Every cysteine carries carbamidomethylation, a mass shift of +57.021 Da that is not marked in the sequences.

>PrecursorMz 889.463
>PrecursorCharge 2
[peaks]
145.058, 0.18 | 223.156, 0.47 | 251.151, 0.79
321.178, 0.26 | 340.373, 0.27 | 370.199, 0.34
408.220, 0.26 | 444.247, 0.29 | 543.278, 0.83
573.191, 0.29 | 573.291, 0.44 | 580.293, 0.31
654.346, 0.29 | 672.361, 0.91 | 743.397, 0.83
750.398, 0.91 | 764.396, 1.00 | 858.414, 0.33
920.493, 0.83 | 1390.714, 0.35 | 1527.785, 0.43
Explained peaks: 223.156 a2; 251.151 b2; 321.178 y3; 370.199 b3-H2O; 543.278 b10++; 580.293 y6; 750.398 y8; 764.396 y15++; 858.414 b7; 920.493 y10; 1390.714 y14; 1527.785 y15
Top candidate: HLHENNIGIGLATSSSK - probable, 90%
PTMs: none
Formula: C75H124N24O26
Calculated mass: 1776.9119 Da
Share of listed intensity explained: 65%
Bonds covered: 7 of 16
Organism: Trichoplusia ni

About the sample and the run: The study covers Spodoptera frugiperda and Trichoplusia ni. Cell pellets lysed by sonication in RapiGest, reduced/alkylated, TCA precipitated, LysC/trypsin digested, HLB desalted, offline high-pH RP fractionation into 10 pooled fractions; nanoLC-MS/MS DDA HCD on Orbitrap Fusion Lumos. Sample conditions: strain: High Five; material: cells; extract: tryptic peptides, high pH reversed-phase prefractionated; method: MaxQuant Andromeda peak list, HCD FTMS. Proteins were cut into peptides with trypsin. Peaks come from MaxQuant's processed lists, in which most multiply charged fragments are given as 1+.